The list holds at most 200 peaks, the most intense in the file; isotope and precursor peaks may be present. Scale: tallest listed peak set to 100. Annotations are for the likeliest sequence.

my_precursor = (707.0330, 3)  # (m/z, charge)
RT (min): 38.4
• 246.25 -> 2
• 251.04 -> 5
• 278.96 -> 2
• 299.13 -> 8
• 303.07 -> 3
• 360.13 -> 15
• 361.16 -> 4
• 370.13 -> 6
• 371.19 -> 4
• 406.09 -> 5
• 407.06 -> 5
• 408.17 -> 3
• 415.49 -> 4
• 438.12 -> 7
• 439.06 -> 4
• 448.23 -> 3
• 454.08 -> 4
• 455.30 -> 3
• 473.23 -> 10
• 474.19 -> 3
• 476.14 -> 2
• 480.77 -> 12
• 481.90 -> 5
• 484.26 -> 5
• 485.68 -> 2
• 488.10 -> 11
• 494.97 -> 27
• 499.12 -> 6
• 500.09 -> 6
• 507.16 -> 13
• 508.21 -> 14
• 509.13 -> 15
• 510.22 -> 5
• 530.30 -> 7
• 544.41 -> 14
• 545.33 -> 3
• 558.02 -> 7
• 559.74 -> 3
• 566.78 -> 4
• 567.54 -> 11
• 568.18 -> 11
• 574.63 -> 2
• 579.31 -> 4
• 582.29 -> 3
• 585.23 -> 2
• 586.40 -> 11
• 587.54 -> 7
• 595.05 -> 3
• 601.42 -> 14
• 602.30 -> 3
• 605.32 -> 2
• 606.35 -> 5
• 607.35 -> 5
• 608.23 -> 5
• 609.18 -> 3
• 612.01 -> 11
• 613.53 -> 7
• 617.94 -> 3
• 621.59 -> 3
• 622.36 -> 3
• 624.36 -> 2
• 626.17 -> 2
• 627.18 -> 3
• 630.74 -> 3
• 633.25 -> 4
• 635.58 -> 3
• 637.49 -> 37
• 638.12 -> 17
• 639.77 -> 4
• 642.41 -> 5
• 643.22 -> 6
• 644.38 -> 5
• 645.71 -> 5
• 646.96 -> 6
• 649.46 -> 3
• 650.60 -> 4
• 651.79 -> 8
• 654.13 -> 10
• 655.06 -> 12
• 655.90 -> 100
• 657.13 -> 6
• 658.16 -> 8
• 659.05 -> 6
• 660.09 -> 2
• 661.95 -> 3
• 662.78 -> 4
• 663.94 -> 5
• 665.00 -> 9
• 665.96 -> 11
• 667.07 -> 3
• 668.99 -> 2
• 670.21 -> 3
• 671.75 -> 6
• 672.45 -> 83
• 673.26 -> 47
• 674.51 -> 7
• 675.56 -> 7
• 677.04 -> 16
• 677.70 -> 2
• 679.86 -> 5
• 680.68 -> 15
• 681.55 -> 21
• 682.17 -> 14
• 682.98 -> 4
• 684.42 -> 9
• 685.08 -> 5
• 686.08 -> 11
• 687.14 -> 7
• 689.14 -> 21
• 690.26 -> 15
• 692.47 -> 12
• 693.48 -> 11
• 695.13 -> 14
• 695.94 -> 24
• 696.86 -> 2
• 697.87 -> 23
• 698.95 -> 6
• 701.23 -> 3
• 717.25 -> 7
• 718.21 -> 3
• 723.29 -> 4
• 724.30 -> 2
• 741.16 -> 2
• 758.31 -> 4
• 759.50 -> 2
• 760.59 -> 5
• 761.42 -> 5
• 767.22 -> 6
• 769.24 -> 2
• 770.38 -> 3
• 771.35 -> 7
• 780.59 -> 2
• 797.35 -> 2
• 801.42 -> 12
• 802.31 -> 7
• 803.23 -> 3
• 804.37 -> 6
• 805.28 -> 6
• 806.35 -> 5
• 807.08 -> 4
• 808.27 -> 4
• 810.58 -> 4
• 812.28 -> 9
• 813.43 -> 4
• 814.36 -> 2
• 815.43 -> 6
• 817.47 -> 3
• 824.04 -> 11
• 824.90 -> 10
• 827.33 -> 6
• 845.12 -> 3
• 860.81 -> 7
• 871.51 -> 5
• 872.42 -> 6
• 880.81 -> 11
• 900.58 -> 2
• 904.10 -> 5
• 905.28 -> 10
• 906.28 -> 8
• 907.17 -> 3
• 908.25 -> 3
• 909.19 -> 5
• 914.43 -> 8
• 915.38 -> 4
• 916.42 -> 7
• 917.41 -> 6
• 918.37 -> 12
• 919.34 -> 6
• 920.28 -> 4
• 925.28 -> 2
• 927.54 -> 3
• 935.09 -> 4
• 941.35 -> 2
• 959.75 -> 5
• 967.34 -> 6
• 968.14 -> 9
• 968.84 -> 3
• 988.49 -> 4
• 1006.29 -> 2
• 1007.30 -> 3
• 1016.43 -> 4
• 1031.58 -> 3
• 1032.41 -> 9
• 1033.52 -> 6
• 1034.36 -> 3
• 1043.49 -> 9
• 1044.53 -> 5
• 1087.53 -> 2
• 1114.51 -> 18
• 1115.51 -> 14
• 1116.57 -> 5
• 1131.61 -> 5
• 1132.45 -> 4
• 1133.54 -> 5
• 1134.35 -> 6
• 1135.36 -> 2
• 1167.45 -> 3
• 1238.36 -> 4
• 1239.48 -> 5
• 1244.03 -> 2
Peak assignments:
360.13 y3
473.23 y4
586.40 y5
918.37 y8
1032.41 y9
1131.61 y10
624.36 b6
761.42 b7
988.49 b9
494.97 b9++
1087.53 b10
544.41 b10++
601.42 b11++
824.04 b15++
880.81 b16++
361.16 y3 isotope
474.19 y4 isotope
919.34 y8 isotope
1033.52 y9 isotope
Potential peptides:
* [Carbamidomethyl]-GATLSHHNIVNNSMLIGQR, 0.60
Measured neutral mass: 2118.077 Da

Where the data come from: Sample details: material: liver. Enzymatic digestion was performed using trypsin. Which fragmentation method? CID. Expect fragment mass errors of up to 0.5 m/z.